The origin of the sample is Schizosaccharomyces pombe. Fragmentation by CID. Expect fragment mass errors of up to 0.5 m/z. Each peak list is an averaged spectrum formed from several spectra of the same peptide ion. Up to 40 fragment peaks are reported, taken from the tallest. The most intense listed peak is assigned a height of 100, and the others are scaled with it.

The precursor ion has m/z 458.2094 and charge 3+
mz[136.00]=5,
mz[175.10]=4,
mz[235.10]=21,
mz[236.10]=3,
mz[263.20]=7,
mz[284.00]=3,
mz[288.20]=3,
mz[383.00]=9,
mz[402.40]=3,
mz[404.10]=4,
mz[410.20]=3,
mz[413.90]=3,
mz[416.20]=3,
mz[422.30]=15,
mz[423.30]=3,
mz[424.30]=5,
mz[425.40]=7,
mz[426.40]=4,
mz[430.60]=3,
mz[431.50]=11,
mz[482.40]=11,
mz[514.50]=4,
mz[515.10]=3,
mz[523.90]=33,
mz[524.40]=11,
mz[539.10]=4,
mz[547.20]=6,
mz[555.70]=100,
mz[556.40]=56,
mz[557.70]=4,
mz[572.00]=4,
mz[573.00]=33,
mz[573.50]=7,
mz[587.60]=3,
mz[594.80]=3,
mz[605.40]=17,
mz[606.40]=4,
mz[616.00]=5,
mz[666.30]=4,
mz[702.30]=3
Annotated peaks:
mz,ion
555.70,y8 2+
235.10,a2 or y5 3+
605.40,y9 2+
524.40,b4
482.40,y7 2+
425.40,y6 2+
263.20,b2
175.10,y1
702.30,y5
410.20,b3
402.40,y3
288.20,y2
First choice: YVM(+15.99)NM(+15.99)YHNIR
Chance of being right: 99%
Close rivals: -
Modifications: oxidation on M3 and oxidation on M5 | Calculated monoisotopic mass: 1371.6064 Da | Intensity explained: 44% | Cleavages seen: 8 of 9 | Source protein: Methylenetetrahydrofolate dehydrogenase [NAD(+)] (mtd1, Q9P786) | Residues: 129-138 | Organism: Schizosaccharomyces pombe | Order not fixed by the main ion series: Y6-H7